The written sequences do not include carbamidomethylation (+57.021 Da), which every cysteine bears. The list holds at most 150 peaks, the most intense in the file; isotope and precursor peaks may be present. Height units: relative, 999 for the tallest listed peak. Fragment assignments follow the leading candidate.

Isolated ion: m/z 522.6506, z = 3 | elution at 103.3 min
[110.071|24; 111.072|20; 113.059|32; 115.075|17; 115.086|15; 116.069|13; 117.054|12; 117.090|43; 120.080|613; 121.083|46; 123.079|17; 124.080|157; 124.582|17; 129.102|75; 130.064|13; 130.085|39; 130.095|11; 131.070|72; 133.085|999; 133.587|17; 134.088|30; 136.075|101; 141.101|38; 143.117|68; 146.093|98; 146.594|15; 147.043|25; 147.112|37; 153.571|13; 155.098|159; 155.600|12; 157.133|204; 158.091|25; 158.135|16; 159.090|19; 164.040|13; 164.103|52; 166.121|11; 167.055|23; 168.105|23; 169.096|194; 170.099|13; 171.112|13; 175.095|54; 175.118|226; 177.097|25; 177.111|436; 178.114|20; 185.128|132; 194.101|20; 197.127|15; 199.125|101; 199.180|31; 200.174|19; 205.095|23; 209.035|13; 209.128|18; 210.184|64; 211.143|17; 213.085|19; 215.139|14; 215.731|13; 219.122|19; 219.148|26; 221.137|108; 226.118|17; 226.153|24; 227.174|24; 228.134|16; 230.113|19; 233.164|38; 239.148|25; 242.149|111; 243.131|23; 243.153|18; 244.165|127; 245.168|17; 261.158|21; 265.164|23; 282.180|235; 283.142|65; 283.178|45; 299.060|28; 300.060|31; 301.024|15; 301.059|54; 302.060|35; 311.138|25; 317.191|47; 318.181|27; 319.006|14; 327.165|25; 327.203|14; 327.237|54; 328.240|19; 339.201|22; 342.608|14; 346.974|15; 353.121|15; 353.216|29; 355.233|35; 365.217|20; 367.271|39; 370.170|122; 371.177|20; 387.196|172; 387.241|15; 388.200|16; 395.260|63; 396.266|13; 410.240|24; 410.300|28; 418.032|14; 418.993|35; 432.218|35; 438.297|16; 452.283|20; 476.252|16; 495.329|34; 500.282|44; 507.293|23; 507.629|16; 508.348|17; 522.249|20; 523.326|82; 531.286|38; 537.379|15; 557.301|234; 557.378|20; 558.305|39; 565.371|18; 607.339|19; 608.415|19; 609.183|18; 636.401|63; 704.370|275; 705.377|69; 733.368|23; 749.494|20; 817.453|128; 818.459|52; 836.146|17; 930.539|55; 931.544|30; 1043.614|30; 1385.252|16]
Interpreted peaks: 120.080 -> imm. F | 121.083 -> imm. F isotope | 157.133 -> a_2 | 158.091 -> y_1-NH3 | 158.135 -> a_2 isotope | 175.118 -> y_1 | 185.128 -> b_2 | 194.101 -> y_3²⁺ | 242.149 -> b_3 | 243.153 -> b_3 isotope | 282.180 -> internal IPA | 318.181 -> internal LFG | 327.237 -> a_4 | 328.240 -> a_4 isotope | 339.201 -> internal GIPA | 355.233 -> b_4 | 370.170 -> y_3-NH3 | 371.177 -> y_3-NH3 isotope | 387.196 -> y_3 | 388.200 -> y_3 isotope | 395.260 -> internal IPAI | 396.266 -> internal IPAI isotope | 452.283 -> b_5 | 500.282 -> y_4 | 508.348 -> internal PAIIL | 557.301 -> y_5 | 558.305 -> y_5 isotope | 636.401 -> b_7 | 704.370 -> y_6 | 705.377 -> y_6 isotope | 749.494 -> b_8 | 817.453 -> y_7 | 818.459 -> y_7 isotope | 930.539 -> y_8 | 931.544 -> y_8 isotope | 1043.614 -> y_9
Putative peptide: ALGIPAIILFGIPDR
Confidence in the match: secure
Formula: C75H124N18O18 | Monoisotopic mass: 1564.9341 Da | Share of listed intensity explained: 39% | Cleavages seen: 12 of 14 | Protein: Delta-aminolevulinic acid dehydratase (hemB, A0A0K2GB49) | Residues: 70-84 | Species: Nitrospira moscoviensis | Measured neutral mass: 1564.930 Da | Stretches of unproven order: A1-L2, P13-D14

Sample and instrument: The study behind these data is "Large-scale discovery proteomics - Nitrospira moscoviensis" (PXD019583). Derived from Nitrospira moscoviensis. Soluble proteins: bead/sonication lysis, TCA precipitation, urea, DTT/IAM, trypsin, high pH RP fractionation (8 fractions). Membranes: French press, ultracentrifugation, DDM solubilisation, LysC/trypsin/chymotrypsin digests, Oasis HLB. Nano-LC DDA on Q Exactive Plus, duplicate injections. Conditions of this sample: run type: fraction series; strain: M-1; genome: NZ_CP011801.1; material: cells; medium: NOB mineral salts medium with nitrite; setting: membrane bioreactor, steady state; extract: soluble protein fraction, high pH reversed-phase fractionated; fraction: high pH fraction 8. enzyme=trypsin.